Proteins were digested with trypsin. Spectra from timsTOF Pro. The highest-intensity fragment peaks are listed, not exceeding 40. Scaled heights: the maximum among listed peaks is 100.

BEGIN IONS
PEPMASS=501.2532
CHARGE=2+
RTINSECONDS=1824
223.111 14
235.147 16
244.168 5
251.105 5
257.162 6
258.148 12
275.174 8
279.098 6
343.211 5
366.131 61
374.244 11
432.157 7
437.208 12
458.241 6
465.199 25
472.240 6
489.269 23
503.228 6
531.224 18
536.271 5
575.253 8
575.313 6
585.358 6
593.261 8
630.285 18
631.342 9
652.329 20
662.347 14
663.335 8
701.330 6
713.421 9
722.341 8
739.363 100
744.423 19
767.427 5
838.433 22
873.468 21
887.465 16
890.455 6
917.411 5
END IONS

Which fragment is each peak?
y2 +QK = 275.174 | y3 +V = 374.244 | y4 +D = 489.269 | y5 +Y = 652.329 | y6 +S = 739.363 | y7 +V = 838.433 | y2-H2O = 257.162 | y2-NH3 = 258.148 | y4-NH3 = 472.240 | y6-NH3 = 722.341 | a2 = 235.147 | int. SY = 251.105 | int. YD = 279.098 | int. SYD = 366.131 | int. VSYD = 465.199

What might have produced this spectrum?
YVSYDVQK (prob. 99%)

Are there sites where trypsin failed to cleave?
It has none.

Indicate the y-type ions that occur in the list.
y2, y3, y4, y5, y6 and y7.

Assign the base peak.
That peak, m/z 739.363, is y6: the last 6 residues (SYDVQK), charge 1+.